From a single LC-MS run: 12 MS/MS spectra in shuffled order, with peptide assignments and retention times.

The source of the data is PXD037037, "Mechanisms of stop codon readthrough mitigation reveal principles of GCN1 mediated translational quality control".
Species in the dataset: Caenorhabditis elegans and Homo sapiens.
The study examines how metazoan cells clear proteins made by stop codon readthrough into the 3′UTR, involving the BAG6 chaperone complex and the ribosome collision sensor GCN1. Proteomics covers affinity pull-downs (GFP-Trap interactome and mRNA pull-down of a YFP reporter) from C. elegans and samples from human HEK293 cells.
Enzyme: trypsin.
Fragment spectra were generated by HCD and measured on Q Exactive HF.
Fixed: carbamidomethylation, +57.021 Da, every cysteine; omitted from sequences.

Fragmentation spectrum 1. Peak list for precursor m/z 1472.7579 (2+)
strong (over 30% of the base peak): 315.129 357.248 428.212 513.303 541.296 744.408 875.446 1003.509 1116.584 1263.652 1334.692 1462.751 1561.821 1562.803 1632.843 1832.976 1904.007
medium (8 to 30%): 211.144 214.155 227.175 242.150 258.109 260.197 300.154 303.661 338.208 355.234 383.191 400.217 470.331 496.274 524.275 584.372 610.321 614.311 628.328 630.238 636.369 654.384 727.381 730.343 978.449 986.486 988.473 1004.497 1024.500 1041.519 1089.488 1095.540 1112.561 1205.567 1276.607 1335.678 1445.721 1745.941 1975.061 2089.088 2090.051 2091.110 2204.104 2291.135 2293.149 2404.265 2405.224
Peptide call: GEQILLSDNAASLAVQAFLQMCNLPIK (0.99)
Ion assignments:
- 315.13: b3
- 357.25: y3
- 428.21: b4
- 1632.84: y14
- 541.30: b5
- 1462.75: y12
- 1561.82: y13
- 875.45: y7
- 1832.98: y16
- 1334.69: y11
- 1116.58: y9
- 1263.65: y10
- 1003.51: y8
- 744.41: y6
- 1904.01: y17
- 513.30: a5
- 654.38: b6
- 1445.72: y12-NH3
- 2291.14: y21
- 1745.94: y15
- 470.33: y4
- 1041.52: b10
- 400.22: a4
- 242.15: int. QI
- 211.14: int. LP
- 214.16: int. QI-CO
- 355.23: int. QIL
- 227.18: int. IL
- 584.37: y5
- 2404.27: y22
- 2204.10: y20
- 2089.09: y19
- 1095.54: b11-NH3
- 1975.06: y18
- 258.11: int. EQ
- 1024.50: b10-NH3
- 524.28: b5-NH3
- 260.20: y2
- 727.38: y6-NH3
- 1112.56: b11
- 986.49: y8-NH3
- 636.37: b6-H2O
Recorded at 133.5 min

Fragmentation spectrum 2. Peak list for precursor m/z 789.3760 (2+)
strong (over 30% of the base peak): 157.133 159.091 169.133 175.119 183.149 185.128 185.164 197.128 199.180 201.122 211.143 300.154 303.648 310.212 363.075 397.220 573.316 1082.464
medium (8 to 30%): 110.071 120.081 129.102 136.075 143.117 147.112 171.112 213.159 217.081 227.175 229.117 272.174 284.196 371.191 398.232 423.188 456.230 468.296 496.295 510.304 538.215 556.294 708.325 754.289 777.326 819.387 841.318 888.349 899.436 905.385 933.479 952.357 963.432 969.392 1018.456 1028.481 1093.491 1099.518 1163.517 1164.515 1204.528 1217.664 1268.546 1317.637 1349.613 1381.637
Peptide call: VPLWLQSSEDM(ox)EK (0.99)
Ion assignments:
- 197.13: b2
- 397.22: int. PLW
- 169.13: a2
- 159.09: Imm-W
- 310.21: b3
- 1082.46: y9
- 777.33: y7-CH4SO
- 841.32: y7
- 129.10: y1-H2O
- 1268.55: y10
- 969.39: y8
- 147.11: y1
- 510.30: int. PLWL
- 538.22: y4
- 468.30: a4
- 952.36: y8-NH3
- 905.39: y8-CH4SO
- 496.30: b4
- 423.19: y3
- 754.29: y6
- 1317.64: y11-CH4SO
- 1381.64: y11
Recorded at 70.4 min

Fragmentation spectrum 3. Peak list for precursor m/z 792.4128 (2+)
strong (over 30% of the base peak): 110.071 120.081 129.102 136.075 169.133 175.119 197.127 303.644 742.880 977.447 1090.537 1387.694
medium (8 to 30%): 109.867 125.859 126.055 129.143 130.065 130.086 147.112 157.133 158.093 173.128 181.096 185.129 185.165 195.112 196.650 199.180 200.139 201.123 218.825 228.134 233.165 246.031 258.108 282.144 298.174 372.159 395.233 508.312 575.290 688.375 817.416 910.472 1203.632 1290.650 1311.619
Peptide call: VPPSLLCEINTNAR (0.99)
Ion assignments:
- 742.88: y13²⁺
- 169.13: a2
- 1387.69: y12
- 197.13: b2
- 175.12: y1
- 977.45: y8
- 1090.54: y9
- 201.12: int. SL
- 1290.65: y11
- 200.14: int. IN-CO
- 508.31: int. PPSLL
- 817.42: y7
- 173.13: int. SL-CO
- 228.13: int. IN
- 282.14: int. PPS
- 575.29: y5
- 688.38: y6
- 195.11: int. PP
- 158.09: y1-NH3
- 298.17: int. PSL
Recorded at 77.1 min

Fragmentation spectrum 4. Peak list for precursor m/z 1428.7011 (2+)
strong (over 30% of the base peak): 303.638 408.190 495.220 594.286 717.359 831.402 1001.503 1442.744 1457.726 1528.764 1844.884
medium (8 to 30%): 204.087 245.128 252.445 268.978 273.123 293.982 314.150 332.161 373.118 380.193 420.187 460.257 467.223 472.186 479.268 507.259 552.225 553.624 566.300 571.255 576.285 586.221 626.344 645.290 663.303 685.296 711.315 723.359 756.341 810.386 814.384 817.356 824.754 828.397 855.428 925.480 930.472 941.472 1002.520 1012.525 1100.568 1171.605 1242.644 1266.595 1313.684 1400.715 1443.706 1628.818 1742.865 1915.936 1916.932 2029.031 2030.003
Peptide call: SPFYVSFLAGCVAGSAAAVAVNPCDVVK (0.99)
Ion assignments:
- 717.36: y6
- 1001.50: y9
- 831.40: y7
- 495.22: b4
- 408.19: int. PFY
- 1457.73: y15
- 1528.76: y16
- 1844.88: y19
- 594.29: b5
- 1916.93: y20 iso1
- 332.16: b3
- 1100.57: y10
- 507.26: int. PFYV
- 1242.64: y12
- 1171.61: y11
- 810.39: b7-H2O
- 245.13: int. PF
- 373.12: int. PCD
- 930.47: y8
- 472.19: int. PCDV
- 467.22: a4
- 1313.68: y13
- 571.26: int. PCDVV
- 1915.94: y20
- 1400.72: y14
- 2029.03: y21
- 576.29: b5-H2O
- 1012.53: b9
- 814.38: y7-NH3
- 663.30: b6-H2O
- 828.40: b7
- 941.47: b8
- 314.15: b3-H2O
Recorded at 130.8 min

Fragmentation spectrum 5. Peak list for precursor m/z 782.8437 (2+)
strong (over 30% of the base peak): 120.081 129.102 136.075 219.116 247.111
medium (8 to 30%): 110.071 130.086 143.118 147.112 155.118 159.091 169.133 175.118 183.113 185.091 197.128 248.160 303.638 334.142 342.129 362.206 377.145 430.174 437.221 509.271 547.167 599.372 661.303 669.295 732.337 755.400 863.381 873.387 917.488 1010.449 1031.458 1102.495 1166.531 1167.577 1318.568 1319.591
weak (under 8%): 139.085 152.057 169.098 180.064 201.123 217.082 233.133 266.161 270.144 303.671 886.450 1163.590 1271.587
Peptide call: M(ox)VSEAGTGFCFNTK (0.99)
Ion assignments:
- 219.12: a2
- 120.08: Imm-F
- 247.11: b2
- 129.10: y1-H2O
- 147.11: y1
- 1031.46: y9
- 130.09: y1-NH3
- 1102.50: y10
- 509.27: y4
- 334.14: b3
- 1318.57: y12
- 669.30: y5
- 248.16: y2
- 873.39: y7
- 183.11: b2-CH4SO
- 362.21: y3
- 270.14: b3-CH4SO
- 217.08: int. SE
Recorded at 56.6 min

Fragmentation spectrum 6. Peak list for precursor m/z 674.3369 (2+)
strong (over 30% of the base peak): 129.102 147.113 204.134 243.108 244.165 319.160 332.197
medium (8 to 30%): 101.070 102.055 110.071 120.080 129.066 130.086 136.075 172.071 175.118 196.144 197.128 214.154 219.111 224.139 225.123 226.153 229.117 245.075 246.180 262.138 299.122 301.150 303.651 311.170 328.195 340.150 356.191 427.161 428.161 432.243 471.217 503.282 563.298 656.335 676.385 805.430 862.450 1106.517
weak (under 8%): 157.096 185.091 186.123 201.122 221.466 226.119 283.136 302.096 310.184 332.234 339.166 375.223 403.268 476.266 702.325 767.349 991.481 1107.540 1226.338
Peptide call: QLDEGEISTIDK (0.99)
Ion assignments:
- 147.11: y1
- 129.10: y1-H2O
- 214.15: a2
- 262.14: y2
- 563.30: y5
- 130.09: y1-NH3
- 340.15: b3-NH3
- 102.06: Imm-E
- 862.45: y8
- 225.12: b2-NH3
- 101.07: a1
- 676.39: y6
- 224.14: b2-H2O
- 1106.52: y10
- 805.43: y7
- 375.22: y3
- 302.10: int. DEG
- 476.27: y4
- 339.17: b3-H2O
- 991.48: y9
- 767.35: b7-H2O
Recorded at 51.7 min

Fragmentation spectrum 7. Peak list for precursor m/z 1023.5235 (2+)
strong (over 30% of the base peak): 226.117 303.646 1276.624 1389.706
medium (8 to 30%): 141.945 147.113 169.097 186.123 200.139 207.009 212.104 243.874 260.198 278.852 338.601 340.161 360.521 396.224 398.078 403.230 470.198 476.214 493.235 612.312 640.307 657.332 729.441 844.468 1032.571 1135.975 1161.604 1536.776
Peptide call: LGPQNFIDETSDIENLLK (0.99)
Ion assignments:
- 1276.62: y11
- 1389.71: y12
- 657.33: b6
- 729.44: y6
- 396.22: b4
- 340.16: int. PQN
- 640.31: b6-NH3
- 493.24: b5-NH3
- 1032.57: y9
- 844.47: y7
- 1536.78: y13
- 1161.60: y10
- 147.11: y1
- 260.20: y2
Recorded at 125.9 min

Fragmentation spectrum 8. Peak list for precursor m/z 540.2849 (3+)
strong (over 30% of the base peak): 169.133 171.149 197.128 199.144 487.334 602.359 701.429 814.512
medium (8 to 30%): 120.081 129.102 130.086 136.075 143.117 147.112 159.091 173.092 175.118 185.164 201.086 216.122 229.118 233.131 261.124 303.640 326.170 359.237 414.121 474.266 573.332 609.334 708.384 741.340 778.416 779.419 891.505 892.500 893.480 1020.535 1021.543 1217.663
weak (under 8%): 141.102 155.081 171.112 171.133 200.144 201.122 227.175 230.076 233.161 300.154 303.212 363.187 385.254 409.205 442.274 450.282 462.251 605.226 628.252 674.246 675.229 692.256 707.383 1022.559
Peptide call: M(ox)LDNDSILVDAIRK (0.99)
Ion assignments:
- 602.36: y5
- 701.43: y6
- 197.13: b2-CH4SO
- 814.51: y7
- 487.33: y4
- 233.13: a2
- 129.10: y1-H2O
- 147.11: y1
- 130.09: y1-NH3
- 741.34: b7-CH4SO
- 261.12: b2
- 628.25: b6-CH4SO
- 692.26: b6
- 300.15: int. DAI
- 675.23: b6-NH3
- 674.25: b6-H2O
- 303.21: y2
- 605.23: b5
Recorded at 72.7 min

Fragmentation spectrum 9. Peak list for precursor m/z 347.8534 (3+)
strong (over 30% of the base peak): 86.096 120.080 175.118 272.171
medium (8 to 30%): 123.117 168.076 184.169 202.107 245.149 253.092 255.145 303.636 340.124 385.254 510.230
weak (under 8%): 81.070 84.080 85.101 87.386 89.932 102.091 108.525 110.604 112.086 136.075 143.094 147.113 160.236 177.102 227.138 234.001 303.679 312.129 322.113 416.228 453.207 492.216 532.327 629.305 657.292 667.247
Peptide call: TFFNFLPR (0.95)
Ion assignments:
- 86.10: Imm-L/I
- 120.08: Imm-F
- 272.17: y2
- 175.12: y1
- 385.25: y3
- 510.23: b4
- 255.15: y2-NH3
- 629.31: a5
- 532.33: y4
- 112.09: Imm-R-NH3
- 657.29: b5
- 492.22: b4-H2O
Recorded at 62.4 min

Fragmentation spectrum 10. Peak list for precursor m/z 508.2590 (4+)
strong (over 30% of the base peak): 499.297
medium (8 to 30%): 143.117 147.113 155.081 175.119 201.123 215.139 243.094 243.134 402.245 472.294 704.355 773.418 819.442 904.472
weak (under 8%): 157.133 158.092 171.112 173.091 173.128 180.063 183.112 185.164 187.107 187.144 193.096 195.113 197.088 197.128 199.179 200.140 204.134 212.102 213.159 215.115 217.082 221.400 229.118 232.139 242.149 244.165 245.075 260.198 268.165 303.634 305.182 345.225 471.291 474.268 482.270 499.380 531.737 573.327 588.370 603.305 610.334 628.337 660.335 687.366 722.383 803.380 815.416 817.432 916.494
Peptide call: ELLHGHQSCLQVEPGLGR (0.99)
Ion assignments:
- 499.30: y5
- 402.25: y4
- 175.12: y1
- 215.14: a2
- 143.12: int. GL-CO
- 243.13: b2
- 155.08: int. PG
- 201.12: int. VE-CO
- 242.15: int. LQ
- 232.14: y2
- 345.23: y3
- 158.09: y1-NH3
- 171.11: int. GL
- 628.34: y6
- 215.12: y2-NH3
- 268.17: int. PGL
- 531.74: b9²⁺
- 687.37: b6
- 610.33: y6-H2O
- 482.27: y5-NH3
- 229.12: int. VE
- 815.42: b7
Recorded at 52.9 min

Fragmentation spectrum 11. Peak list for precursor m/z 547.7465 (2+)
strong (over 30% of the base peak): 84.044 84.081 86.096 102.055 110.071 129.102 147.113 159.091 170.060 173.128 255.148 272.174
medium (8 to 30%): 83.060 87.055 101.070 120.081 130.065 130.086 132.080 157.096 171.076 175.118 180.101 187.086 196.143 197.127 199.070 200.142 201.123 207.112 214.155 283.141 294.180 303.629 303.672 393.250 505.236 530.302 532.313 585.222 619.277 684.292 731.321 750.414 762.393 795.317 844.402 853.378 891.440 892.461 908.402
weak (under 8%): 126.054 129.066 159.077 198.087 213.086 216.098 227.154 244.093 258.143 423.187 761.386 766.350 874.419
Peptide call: WLDQEM(ox)EK (0.90)
Ion assignments:
- 129.10: y1-H2O
- 86.10: Imm-L/I
- 159.09: Imm-W
- 147.11: y1
- 272.17: a2
- 102.06: Imm-E
- 84.04: Imm-E-H2O
- 84.08: Imm-K-NH3
- 130.09: y1-NH3
- 795.32: y6
- 731.32: y6-CH4SO
- 101.07: Imm-Q
- 844.40: y7-CH4SO
- 908.40: y7
- 423.19: y3
- 258.14: y2-H2O
Recorded at 32.0 min

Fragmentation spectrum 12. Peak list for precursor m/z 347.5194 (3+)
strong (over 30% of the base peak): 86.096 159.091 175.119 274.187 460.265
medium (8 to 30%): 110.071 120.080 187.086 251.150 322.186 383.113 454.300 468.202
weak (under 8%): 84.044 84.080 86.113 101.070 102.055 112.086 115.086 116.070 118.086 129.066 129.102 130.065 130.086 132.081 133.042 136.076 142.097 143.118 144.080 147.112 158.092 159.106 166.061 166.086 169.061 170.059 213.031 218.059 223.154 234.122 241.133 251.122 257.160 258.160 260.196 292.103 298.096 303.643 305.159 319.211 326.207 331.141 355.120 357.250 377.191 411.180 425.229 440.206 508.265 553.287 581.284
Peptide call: LHCGLWVR (0.99)
Ion assignments:
- 86.10: Imm-L/I
- 159.09: Imm-W
- 175.12: y1
- 460.27: y3
- 274.19: y2
- 251.15: b2
- 110.07: Imm-H
- 468.20: b4
- 411.18: b3
- 158.09: y1-NH3
- 257.16: y2-NH3
- 223.15: a2
- 553.29: a5
- 355.12: int. HCG
- 218.06: int. CG
- 440.21: a4
- 581.28: b5
- 133.04: Imm-C(cam)
- 331.14: int. CGL
- 298.10: int. HC
- 112.09: Imm-R-NH3
Recorded at 42.6 min